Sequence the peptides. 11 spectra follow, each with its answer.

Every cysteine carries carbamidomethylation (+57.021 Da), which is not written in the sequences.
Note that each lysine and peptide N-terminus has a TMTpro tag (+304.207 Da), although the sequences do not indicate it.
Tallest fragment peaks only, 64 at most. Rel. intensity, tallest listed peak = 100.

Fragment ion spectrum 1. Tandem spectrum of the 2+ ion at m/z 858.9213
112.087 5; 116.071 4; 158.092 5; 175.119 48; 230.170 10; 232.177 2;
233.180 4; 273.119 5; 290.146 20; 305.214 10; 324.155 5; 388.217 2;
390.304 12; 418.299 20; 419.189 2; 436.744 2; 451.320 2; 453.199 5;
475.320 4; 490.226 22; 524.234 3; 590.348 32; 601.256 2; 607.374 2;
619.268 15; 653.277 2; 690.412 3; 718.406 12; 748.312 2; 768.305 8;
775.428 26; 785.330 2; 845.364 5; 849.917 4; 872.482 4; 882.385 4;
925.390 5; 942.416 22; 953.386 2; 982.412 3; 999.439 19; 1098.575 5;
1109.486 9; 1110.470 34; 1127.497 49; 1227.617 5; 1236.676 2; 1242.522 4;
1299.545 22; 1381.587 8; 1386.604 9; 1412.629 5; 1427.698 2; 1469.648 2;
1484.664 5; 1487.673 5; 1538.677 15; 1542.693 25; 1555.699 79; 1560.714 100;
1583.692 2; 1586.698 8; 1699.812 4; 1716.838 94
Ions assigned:
112.087: immonium R-NH3
158.092: y1-NH3
175.119: y1
273.119: y2-NH3
290.146: y2
305.214: whole tag
324.155: internal-PPE
390.304: a1
418.299: b1
419.189: y3
453.199: internal-PPEE
475.320: b2
490.226: y4
524.234: internal-PPEEA
590.348: b3
601.256: y5-H2O
619.268: y5
653.277: internal-PPEEAE
690.412: a4
718.406: b4
748.312: y6
775.428: b5
845.364: y7
849.917: parent-H2O++
872.482: b6
925.390: y8-NH3
942.416: y8
982.412: y9-NH3
999.439: y9
1098.575: b8
1109.486: y10-H2O
1110.470: y10-NH3
1127.497: y10
1227.617: b9
1242.522: y11
1299.545: y12
1427.698: b11
1716.838: parent
Suggested sequence: LGDQGPPEEAEDR
Confidence in the match: 99%
Close rivals: nothing close
Chemical formula: C65[13C]7H114N18[15N]2O28; Theoretical neutral mass: 1715.8287 Da; Cleavages seen: 12 of 12; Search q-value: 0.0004; Organism: Homo sapiens

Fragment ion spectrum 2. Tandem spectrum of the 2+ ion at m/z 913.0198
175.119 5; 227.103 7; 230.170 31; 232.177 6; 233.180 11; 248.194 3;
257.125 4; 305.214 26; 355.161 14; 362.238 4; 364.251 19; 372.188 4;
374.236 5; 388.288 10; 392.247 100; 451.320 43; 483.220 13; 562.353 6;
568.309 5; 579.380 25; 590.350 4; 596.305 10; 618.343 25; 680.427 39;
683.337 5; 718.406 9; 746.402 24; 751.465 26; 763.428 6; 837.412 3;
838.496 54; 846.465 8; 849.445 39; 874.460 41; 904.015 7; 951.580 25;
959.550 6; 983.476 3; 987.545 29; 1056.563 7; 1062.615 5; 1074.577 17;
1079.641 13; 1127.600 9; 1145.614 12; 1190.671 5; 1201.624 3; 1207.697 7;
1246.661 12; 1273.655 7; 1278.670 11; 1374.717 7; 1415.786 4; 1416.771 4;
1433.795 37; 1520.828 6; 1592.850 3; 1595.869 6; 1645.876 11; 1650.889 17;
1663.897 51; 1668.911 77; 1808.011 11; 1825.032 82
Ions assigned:
227.103: internal-PE
257.125: internal-QQ
305.214: whole tag
355.161: internal-PEQ
364.251: a1
392.247: b1
451.320: y1
483.220: internal-PEQQ
562.353: y2-NH3
579.380: y2
590.350: a3
596.305: internal-PEQQL
618.343: b3
680.427: y3
683.337: internal-PEQQLS
718.406: a4
746.402: b4
751.465: y4
838.496: y5
846.465: a5
874.460: b5
904.015: parent-H2O++
951.580: y6
959.550: a6
987.545: b6
1056.563: b7-H2O
1062.615: y7-NH3
1074.577: b7
1079.641: y7
1127.600: b8-H2O
1145.614: b8
1190.671: y8-NH3
1207.697: y8
1246.661: b9
1374.717: b10
1415.786: y10-H2O
1416.771: y10-NH3
1433.795: y10
1825.032: parent
Suggested sequence: SPEQQLSATQK
Confidence in the match: 99%
Close rivals: nothing close
Chemical formula: C66[13C]14H135N17[15N]4O26; Theoretical neutral mass: 1824.0238 Da; Cleavages seen: 9 of 10; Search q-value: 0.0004; Organism: Homo sapiens

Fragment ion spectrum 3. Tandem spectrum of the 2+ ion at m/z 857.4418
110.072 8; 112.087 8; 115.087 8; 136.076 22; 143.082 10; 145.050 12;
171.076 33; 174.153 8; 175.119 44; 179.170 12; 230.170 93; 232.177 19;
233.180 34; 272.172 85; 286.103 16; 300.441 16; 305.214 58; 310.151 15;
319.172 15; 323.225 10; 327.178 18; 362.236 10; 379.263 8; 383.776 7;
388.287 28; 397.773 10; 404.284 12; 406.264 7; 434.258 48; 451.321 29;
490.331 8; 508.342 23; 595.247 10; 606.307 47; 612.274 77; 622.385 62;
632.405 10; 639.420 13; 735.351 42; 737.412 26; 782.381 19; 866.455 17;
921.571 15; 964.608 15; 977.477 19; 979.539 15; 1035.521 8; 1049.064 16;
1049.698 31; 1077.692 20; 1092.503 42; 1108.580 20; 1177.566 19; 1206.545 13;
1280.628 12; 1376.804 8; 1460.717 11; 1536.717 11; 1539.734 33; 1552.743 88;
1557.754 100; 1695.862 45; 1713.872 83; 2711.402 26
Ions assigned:
305.214: whole tag
406.264: a1
434.258: b1
451.321: y1
490.331: y2-H2O
508.342: y2
606.307: b3
622.385: y3
735.351: b4
737.412: y4
866.455: y5
977.477: b6
979.539: y6
1092.503: b7
1108.580: y7
1206.545: b8
1280.628: y9
1713.872: parent
Suggested sequence: EGDELEDNGK
Confidence in the match: 99%
Close rivals: nothing close
Chemical formula: C59[13C]14H118N14[15N]4O28; Theoretical neutral mass: 1712.8714 Da; Cleavages seen: 8 of 9; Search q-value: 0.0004; Organism: Homo sapiens

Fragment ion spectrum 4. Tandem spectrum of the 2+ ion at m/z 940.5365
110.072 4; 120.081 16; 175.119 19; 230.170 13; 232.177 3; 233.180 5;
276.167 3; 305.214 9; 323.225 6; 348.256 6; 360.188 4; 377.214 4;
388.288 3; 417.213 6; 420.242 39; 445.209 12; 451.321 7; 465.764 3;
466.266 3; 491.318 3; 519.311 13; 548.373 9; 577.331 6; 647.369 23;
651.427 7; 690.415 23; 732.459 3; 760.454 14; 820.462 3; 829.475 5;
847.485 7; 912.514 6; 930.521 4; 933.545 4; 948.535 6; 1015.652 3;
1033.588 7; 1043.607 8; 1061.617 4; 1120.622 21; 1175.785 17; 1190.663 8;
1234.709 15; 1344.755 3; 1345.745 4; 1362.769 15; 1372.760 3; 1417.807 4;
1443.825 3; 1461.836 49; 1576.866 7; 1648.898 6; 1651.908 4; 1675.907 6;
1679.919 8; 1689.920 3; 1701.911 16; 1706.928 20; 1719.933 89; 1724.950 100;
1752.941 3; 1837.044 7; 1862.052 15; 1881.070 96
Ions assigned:
175.119: y1
276.167: y2
305.214: whole tag
360.188: y3-NH3
377.214: y3
420.242: b1
491.318: a2
519.311: b2
577.331: y5
647.369: b3
690.415: y6
732.459: a4
760.454: b4
829.475: b5-H2O
847.485: b5
930.521: b6-H2O
948.535: b6
1033.588: y9
1043.607: b7-H2O
1061.617: b7
1120.622: y10
1190.663: b8
1372.760: b10-H2O
Suggested sequence: DVQLSTIELSITTR
Confidence in the match: 99%
Close rivals: nothing close
Chemical formula: C75[13C]7H143N19[15N]2O28; Theoretical neutral mass: 1879.0587 Da; Cleavages seen: 12 of 13; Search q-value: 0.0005; Organism: Homo sapiens

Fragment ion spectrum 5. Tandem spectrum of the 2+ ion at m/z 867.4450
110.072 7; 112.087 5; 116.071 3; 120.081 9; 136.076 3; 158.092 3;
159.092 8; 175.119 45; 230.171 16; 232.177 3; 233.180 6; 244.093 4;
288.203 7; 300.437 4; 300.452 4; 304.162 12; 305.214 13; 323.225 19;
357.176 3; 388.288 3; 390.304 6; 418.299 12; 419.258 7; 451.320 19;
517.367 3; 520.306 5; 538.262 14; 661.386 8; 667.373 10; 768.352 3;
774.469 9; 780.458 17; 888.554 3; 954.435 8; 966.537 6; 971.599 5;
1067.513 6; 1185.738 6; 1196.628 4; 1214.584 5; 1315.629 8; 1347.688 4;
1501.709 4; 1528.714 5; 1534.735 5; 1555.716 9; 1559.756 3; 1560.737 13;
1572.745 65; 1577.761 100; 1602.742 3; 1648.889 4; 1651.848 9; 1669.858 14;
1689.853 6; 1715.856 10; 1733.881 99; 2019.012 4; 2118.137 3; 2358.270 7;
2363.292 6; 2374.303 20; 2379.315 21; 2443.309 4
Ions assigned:
112.087: immonium R-NH3
120.081: immonium F
158.092: y1-NH3
159.092: immonium W
175.119: y1
305.214: whole tag
419.258: b1
520.306: b2
538.262: y4
667.373: b3
768.352: y6
780.458: b4
954.435: y7
966.537: b5
1067.513: y8
1196.628: b7
1214.584: y9
1315.629: y10
1733.881: parent
Suggested sequence: NTFLWTEFTDR
Confidence in the match: 99%
Close rivals: nothing close
Chemical formula: C74[13C]7H117N17[15N]2O23; Theoretical neutral mass: 1732.8745 Da; Cleavages seen: 7 of 10; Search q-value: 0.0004; Organism: Homo sapiens

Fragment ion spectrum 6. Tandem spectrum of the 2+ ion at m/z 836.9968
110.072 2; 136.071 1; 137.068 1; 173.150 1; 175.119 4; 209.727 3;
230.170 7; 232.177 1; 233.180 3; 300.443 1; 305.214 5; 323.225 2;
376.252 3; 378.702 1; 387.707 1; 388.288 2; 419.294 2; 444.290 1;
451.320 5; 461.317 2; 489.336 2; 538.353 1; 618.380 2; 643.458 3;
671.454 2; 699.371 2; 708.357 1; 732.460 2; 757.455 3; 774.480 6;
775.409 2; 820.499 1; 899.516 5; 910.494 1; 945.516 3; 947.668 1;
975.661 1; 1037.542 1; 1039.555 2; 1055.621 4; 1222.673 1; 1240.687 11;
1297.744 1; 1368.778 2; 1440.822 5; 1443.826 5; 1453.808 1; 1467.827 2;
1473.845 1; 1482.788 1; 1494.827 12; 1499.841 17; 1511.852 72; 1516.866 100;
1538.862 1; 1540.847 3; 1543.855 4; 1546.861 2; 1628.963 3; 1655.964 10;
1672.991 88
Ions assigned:
305.214: whole tag
376.252: b1
451.320: y1
489.336: b2
538.353: y2
618.380: b3
757.455: b4-NH3
774.480: b4
899.516: y5
1055.621: y6
1222.673: b8
1297.744: y8
1672.991: parent
Suggested sequence: ALERPYTSK
Confidence in the match: 90%
Close rivals: nothing close
Chemical formula: C63[13C]14H127N15[15N]4O21; Theoretical neutral mass: 1671.9805 Da; Cleavages seen: 6 of 8; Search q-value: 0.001; Organism: Homo sapiens

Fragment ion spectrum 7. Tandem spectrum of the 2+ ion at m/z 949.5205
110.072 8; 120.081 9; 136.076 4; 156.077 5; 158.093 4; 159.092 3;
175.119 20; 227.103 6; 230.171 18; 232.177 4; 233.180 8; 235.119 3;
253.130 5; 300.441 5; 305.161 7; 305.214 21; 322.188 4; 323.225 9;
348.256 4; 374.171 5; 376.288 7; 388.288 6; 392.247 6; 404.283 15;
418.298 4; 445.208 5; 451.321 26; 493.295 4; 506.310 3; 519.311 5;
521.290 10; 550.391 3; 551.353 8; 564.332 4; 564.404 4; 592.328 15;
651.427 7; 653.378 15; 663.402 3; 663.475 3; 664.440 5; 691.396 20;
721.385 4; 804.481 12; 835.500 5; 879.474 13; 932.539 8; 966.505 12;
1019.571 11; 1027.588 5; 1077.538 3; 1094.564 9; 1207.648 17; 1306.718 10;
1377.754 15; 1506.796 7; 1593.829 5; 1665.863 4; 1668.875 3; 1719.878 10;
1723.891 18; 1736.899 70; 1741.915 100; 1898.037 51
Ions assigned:
120.081: immonium F
158.093: y1-NH3
175.119: y1
305.161: y2-NH3
305.214: whole tag
322.188: y2
374.171: internal-PEF
392.247: b1
445.208: internal-PEFA
493.295: a2
506.310: y4
521.290: b2
564.332: a3
592.328: b3
653.378: y5
663.402: a4
691.396: b4
804.481: b5
879.474: y7
932.539: b6
966.505: y8
1019.571: b7
1077.538: y9-NH3
1094.564: y9
1207.648: y10
1306.718: y11
1377.754: y12
1506.796: y13
1898.037: parent
Suggested sequence: SEAVLQSPEFAIFR
Confidence in the match: 99%
Close rivals: nothing close
Chemical formula: C81[13C]7H137N19[15N]2O25; Theoretical neutral mass: 1897.0270 Da; Cleavages seen: 11 of 13; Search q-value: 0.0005; Organism: Homo sapiens

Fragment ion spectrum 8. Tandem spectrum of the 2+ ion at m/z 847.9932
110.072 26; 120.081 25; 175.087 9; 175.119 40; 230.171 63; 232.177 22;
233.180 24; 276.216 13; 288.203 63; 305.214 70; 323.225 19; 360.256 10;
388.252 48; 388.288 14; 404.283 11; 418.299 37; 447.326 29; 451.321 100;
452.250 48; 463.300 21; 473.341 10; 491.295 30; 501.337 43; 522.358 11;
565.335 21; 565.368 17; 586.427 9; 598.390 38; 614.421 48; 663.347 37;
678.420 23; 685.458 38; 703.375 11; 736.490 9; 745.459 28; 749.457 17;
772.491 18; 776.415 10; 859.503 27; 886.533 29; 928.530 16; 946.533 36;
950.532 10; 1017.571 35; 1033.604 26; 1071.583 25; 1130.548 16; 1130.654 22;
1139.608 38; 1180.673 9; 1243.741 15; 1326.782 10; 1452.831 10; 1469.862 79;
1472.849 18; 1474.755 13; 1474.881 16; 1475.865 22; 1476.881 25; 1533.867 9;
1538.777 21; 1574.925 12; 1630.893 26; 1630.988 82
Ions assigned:
120.081: immonium F
305.214: whole tag
451.321: y1
452.250: b1
501.337: b2-CH4SO
565.335: b2
598.390: y2
614.421: b3-CH4SO
678.420: b3
685.458: b4-CH4SO
745.459: y3
749.457: b4
772.491: b5-CH4SO
859.503: y4
886.533: b6-CH4SO
928.530: y5-H2O
946.533: y5
950.532: b6
1017.571: y6
1033.604: b7-CH4SO
1130.654: y7
1180.673: b8-CH4SO
1243.741: y8
Suggested sequence: M[+15.9949]ILASNFFK
Confidence in the match: 99%
Close rivals: nothing close
Chemical formula: C67[13C]14H129N13[15N]4O19S; Theoretical neutral mass: 1693.9722 Da; Cleavages seen: 8 of 8; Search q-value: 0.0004; Organism: Homo sapiens

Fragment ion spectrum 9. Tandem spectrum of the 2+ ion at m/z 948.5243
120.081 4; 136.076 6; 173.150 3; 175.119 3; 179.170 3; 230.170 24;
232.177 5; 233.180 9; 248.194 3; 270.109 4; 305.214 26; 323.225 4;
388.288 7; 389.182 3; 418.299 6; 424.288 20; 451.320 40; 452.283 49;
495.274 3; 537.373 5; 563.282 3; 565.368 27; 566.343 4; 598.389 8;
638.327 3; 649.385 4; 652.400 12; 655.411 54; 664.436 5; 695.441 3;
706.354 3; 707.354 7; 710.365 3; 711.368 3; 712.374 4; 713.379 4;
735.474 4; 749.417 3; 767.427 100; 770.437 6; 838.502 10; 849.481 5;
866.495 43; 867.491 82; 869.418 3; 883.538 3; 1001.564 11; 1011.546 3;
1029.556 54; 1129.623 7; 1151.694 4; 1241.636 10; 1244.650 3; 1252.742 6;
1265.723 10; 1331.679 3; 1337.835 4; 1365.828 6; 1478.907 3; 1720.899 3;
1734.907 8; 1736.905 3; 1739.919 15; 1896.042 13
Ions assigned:
120.081: immonium F
136.076: immonium Y
270.109: internal-PDG
305.214: whole tag
424.288: a1
451.320: y1
452.283: b1
537.373: a2
565.368: b2
598.389: y2
652.400: b3
655.411: y3
749.417: b4-H2O
767.427: b4
770.437: y4
838.502: a5
849.481: y5-H2O
866.495: b5
867.491: y5
1001.564: a6
1011.546: b6-H2O
1029.556: b6
1129.623: y7
1241.636: b8
1244.650: y8
1331.679: y9
1896.042: parent
Suggested sequence: FLSDVYPDGFK
Confidence in the match: 99%
Close rivals: nothing close
Chemical formula: C78[13C]14H136N14[15N]4O24; Theoretical neutral mass: 1895.0326 Da; Cleavages seen: 10 of 10; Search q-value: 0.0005; Organism: Homo sapiens

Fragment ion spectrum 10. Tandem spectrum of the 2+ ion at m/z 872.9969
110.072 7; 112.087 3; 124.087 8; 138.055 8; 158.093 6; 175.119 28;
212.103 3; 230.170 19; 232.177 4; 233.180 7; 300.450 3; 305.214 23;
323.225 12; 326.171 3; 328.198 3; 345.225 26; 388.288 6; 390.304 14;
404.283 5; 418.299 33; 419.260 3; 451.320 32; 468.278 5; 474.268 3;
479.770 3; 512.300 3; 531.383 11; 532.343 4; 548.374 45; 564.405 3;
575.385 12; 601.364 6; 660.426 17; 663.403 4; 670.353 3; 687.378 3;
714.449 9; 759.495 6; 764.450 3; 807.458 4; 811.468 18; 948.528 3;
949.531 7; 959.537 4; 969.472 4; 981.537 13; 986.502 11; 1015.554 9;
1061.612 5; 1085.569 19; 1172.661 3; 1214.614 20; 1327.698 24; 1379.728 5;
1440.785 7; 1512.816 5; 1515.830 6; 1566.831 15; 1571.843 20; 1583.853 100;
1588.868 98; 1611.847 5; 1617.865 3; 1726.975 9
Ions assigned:
112.087: immonium R-NH3
158.093: y1-NH3
175.119: y1
305.214: whole tag
328.198: y3-NH3
345.225: y3
390.304: a1
418.299: b1
474.268: y4
531.383: b2
660.426: b3
670.353: y6-NH3
687.378: y6
759.495: b4
969.472: y9-NH3
986.502: y9
1085.569: y10
1172.661: b8
1214.614: y11
1327.698: y12
Suggested sequence: LIEVNGQNVEGLR
Confidence in the match: 99%
Close rivals: nothing close
Chemical formula: C69[13C]7H130N20[15N]2O24; Theoretical neutral mass: 1743.9804 Da; Cleavages seen: 9 of 12; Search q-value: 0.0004; Organism: Homo sapiens

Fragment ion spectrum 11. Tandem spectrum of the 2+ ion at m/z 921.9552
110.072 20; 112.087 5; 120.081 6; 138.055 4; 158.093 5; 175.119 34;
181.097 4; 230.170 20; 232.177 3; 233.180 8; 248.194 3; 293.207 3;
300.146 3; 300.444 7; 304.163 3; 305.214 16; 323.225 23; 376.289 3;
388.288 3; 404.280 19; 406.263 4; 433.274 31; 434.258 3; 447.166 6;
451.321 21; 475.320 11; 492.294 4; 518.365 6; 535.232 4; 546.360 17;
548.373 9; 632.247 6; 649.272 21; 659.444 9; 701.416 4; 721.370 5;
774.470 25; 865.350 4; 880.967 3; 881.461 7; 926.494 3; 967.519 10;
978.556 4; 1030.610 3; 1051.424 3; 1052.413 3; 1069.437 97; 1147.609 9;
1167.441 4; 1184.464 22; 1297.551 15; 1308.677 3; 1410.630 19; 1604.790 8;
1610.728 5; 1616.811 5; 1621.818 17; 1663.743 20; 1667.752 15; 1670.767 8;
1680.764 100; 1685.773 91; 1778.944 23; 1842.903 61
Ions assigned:
112.087: immonium R-NH3
120.081: immonium F
158.093: y1-NH3
175.119: y1
304.163: y2
305.214: whole tag
433.274: b1
447.166: y3-NH3
518.365: a2
535.232: y4
546.360: b2
632.247: y5-NH3
649.272: y5
659.444: b3
774.470: b4
865.350: y7
978.556: b6
1051.424: y9-H2O
1052.413: y9-NH3
1069.437: y9
1167.441: y10-NH3
1184.464: y10
1297.551: y11
1308.677: b9
1410.630: y12
1842.903: parent
Suggested sequence: QLLDFGSENACER
Confidence in the match: 99%
Close rivals: nothing close
Chemical formula: C71[13C]7H124N20[15N]2O27S; Theoretical neutral mass: 1841.8903 Da; Cleavages seen: 9 of 12; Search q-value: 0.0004; Organism: Homo sapiens

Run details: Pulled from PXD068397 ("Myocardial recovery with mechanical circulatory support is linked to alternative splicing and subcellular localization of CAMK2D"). In terms of species, the sample is from Homo sapiens. Enzymatic digestion was performed using trypsin. MS instrument: Q Exactive HF-X. Where isotope peaks gave a fragment's charge, it was converted to its singly charged m/z.